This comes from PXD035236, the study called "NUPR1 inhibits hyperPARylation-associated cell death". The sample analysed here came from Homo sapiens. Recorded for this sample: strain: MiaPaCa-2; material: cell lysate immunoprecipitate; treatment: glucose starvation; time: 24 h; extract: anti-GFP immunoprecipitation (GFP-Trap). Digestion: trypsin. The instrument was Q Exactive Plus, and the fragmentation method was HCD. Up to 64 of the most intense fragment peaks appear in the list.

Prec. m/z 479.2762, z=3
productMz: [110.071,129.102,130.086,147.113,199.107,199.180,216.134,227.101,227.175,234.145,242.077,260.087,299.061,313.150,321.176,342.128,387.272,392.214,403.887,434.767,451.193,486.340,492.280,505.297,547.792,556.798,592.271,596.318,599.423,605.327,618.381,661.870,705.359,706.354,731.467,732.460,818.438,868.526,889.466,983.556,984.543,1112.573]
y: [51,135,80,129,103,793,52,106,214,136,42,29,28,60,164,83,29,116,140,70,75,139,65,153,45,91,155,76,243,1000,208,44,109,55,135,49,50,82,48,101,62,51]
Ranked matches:
1. ILPEDHLLLASSK: confident
Chemical formula: C65H110N16O20; Calculated monoisotopic mass: 1434.8082 Da; Precursor error: -1.0 ppm; Explained intensity: 84%; Backbone bonds with an ion: 12 of 12; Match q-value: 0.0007; Protein match: Amyloid protein-binding protein 2 (APPBP2, Q92624); Specificity: one end was not made by the enzyme; Order taken from the database: none
Peaks accounted for: imm(H) at 110.071; y1-H2O+ at 129.102; y1-NH3+ at 130.086; y1+ at 147.113; PE-CO internal at 199.107; a2+ at 199.180; y2-H2O+ at 216.134; PE internal at 227.101; b2+ at 227.175; y2+ at 234.145; y3+ at 321.176; PED internal at 342.128; y4+ at 392.214; y11+++ at 403.887; y8++ at 434.767; y9++ at 492.280; y5+ at 505.297; y10-H2O++ at 547.792; y10++ at 556.798; PEDHL internal at 592.271; y11-H2O++ at 596.318; y11++ at 605.327; y6+ at 618.381; y12++ at 661.870; b6+ at 705.359; y7+ at 731.467; b7+ at 818.438; y8+ at 868.526; y9+ at 983.556